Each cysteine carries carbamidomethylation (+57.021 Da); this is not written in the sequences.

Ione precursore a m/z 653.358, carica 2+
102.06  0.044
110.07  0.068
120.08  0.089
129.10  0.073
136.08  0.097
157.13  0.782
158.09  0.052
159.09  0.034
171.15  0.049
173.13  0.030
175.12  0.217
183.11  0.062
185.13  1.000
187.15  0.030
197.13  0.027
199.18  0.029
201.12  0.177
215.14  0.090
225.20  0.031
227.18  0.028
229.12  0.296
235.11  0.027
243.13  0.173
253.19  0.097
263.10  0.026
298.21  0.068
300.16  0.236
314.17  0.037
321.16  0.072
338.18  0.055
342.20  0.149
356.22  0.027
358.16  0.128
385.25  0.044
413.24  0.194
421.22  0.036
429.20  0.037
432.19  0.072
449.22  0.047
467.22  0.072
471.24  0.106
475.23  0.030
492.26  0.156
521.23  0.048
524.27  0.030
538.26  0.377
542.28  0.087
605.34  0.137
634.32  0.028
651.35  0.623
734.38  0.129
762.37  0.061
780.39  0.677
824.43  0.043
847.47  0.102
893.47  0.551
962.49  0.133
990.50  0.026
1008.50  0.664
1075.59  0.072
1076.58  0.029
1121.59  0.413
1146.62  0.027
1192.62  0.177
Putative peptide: LALDLEIAT[Formyl]YR - 45%; else LALDIEIAT[Formyl]YR - 45%
What each peak is, assuming the first: 185.13 b2; 157.13 a2; 780.39 y6; 1008.50 y8; 651.35 y5; 893.47 y7; 1121.59 y9; 538.26 y4; 229.12 int. LD; 300.16 int. ALD; 175.12 y1; 413.24 b4; 201.12 int. LD-CO; 1192.62 y10; 243.13 int. LE; 342.20 int. LDL; 358.16 int. DLE; 471.24 int. LDLE; 136.08 immonium Y; 215.14 int. LE-CO; 321.16 y2-NH3; 467.22 y3; 298.21 b3; 762.37 y6-H2O; 338.18 y2; 158.09 y1-NH3; 521.23 y4-NH3; 449.22 y3-H2O; 385.25 a4; 102.06 immonium E; 314.17 int. EIA; 634.32 y5-NH3; 356.22 int. LEI; 990.50 y8-H2O

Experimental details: Species sampled: Toxoplasma gondii RH. Sample details: strain: RH TIR1; material: tachyzoites grown in human foreskin fibroblasts; genotype: VMP1 auxin-inducible degron, HA-tagged; treatment: no auxin (IAA); time: 48 h post-infection; extract: anti-HA immunoprecipitate. The protein sample was treated with trypsin for digestion. These are HCD spectra acquired on Q Exactive HF.